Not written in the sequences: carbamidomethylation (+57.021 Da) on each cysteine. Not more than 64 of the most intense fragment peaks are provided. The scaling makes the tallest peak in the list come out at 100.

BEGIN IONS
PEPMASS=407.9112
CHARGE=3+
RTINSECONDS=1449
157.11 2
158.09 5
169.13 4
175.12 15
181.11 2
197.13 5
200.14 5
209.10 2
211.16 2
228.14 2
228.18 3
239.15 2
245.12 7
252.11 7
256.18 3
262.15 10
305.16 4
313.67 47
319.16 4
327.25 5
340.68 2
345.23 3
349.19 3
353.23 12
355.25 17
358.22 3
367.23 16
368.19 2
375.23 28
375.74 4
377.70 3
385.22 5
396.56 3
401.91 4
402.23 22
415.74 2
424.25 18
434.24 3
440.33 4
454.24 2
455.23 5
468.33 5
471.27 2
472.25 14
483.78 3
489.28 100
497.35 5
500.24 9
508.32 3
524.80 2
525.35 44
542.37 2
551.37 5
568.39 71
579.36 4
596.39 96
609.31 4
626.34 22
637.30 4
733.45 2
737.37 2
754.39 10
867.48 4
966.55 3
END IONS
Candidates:
- RVVLGAHNLSR (prob. 0.99)
Elemental formula: C52H92N20O14; Calculated mass: 1220.7102 Da; Precursor mass error: +1.3 ppm; Matched intensity: 90%; Bonds covered: 9 of 10; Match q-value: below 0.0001; Organism: Homo sapiens; Neutral mass: 1220.712 Da; Specificity: one end was not made by the enzyme
Labelled peaks:
175.12 y(1)
262.15 y(2)
375.23 y(3)
489.28 y(4)
626.34 y(5)
313.67 y(5)^2
349.19 y(6)^2
754.39 y(7)
377.70 y(7)^2
867.48 y(8)
434.24 y(8)^2
966.55 y(9)
483.78 y(9)^2
256.18 b(2)
355.25 b(3)
468.33 b(4)
525.35 b(5)
596.39 b(6)
733.45 b(7)
367.23 b(7)^2
424.25 b(8)^2
157.11 y(1)-18
158.09 y(1)-17
245.12 y(2)-17
471.27 y(4)-18
472.25 y(4)-17
609.31 y(5)-17
305.16 y(5)-17^2
340.68 y(6)-17^2
737.37 y(7)-17
524.80 y(10)-17^2
239.15 b(2)-17
508.32 b(5)-17
579.36 b(6)-17
358.22 b(7)-18^2
415.74 b(8)-17^2
228.18 a(2)
327.25 a(3)
440.33 a(4)
497.35 a(5)
568.39 a(6)
401.91 p-18^3
402.23 p-17^3
181.11 int AH-28
200.14 int NL-28
209.10 int AH
228.14 int NL
252.11 int HN

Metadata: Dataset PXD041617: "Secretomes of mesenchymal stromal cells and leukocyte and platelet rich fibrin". The sample under study is from Homo sapiens. The protease here was trypsin. Spectra were recorded on LTQ Orbitrap Elite using HCD fragmentation.